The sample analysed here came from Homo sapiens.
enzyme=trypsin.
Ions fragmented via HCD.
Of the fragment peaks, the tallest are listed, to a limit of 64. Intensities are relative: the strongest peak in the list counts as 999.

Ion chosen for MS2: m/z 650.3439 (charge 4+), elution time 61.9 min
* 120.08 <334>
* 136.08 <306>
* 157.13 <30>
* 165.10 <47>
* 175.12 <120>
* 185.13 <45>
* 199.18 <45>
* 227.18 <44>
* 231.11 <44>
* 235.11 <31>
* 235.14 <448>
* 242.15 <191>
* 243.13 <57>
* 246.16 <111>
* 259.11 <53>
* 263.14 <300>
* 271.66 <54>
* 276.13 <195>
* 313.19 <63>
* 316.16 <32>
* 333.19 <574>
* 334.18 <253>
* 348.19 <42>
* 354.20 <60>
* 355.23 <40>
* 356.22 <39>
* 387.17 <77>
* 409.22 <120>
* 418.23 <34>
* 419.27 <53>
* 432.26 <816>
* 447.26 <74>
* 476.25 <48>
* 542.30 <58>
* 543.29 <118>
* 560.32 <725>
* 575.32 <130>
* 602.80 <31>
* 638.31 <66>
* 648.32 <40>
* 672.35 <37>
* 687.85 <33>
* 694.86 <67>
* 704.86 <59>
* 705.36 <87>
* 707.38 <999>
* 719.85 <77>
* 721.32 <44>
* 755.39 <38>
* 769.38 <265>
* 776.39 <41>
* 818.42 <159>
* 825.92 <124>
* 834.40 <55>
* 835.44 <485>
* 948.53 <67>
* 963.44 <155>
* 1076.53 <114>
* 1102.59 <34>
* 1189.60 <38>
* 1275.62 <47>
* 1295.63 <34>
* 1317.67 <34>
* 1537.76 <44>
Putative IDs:
#1 VYALQPLDHEELELLQFQVSAR	0.99
PTMs: none
Elemental formula: C118H184N30O36
Mass error: -0.9 ppm
Matched intensity: 88%
Bond coverage: 15 of 21
Ion assignments: [(120.08, "F immonium"), (136.08, "Y immonium"), (157.13, "AL-CO internal"), (175.12, "y1+"), (185.13, "AL internal"), (199.18, "LL-CO internal"), (227.18, "LL internal"), (235.11, "YA internal"), (235.14, "a2+"), (242.15, "LQ internal"), (243.13, "EL internal"), (246.16, "y2+"), (263.14, "b2+"), (271.66, "y5-H2O++"), (276.13, "QF internal"), (313.19, "ALQ internal"), (316.16, "y3-NH3+"), (333.19, "y3+"), (334.18, "b3+"), (348.19, "YAL internal"), (354.20, "y6++"), (355.23, "LLQ internal"), (356.22, "LEL internal"), (409.22, "y7-H2O++"), (418.23, "y7++"), (419.27, "a4+"), (432.26, "y4+"), (447.26, "b4+"), (476.25, "YALQ internal"), (542.30, "y5-H2O+"), (543.29, "y5-NH3+"), (560.32, "y5+"), (575.32, "b5+"), (648.32, "b11++"), (704.86, "b12++"), (705.36, "b12++ M+1"), (707.38, "y6+"), (721.32, "PLDHEE internal"), (769.38, "b13++"), (818.42, "y7-NH3+"), (825.92, "b14++"), (835.44, "y7+"), (948.53, "y8+"), (1295.63, "b11+"), (1537.76, "b13+")]